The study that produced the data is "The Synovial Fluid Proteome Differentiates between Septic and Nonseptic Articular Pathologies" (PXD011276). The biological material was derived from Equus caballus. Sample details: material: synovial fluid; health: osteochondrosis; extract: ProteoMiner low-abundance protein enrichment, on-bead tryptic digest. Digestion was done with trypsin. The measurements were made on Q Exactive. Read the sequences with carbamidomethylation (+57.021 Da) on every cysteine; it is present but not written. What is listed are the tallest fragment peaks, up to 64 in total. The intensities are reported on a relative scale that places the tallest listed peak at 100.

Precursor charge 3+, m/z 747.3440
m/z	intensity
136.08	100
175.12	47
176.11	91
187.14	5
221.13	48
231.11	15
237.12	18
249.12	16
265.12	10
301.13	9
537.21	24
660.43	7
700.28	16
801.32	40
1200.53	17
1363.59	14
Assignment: FTYTNLHYGQTITYSCDR (strong)
Elemental formula: C99H142N26O32S | Precursor mass error: +4.3 ppm | Species: Equus caballus | Order not fixed by the main ion series: F1-T2, Y3-H7, G9-I12, S15-D17
Peaks accounted for:
mz,ion
175.12,y1 +R
537.21,y4 +SCD
700.28,y5 +Y
801.32,y6 +T
1200.53,y10
1363.59,y11 +Y
249.12,b2 +FT
231.11,b2-H2O
221.13,a2
237.12,TY-CO internal
265.12,TY internal
301.13,HY internal
136.08,immonium Y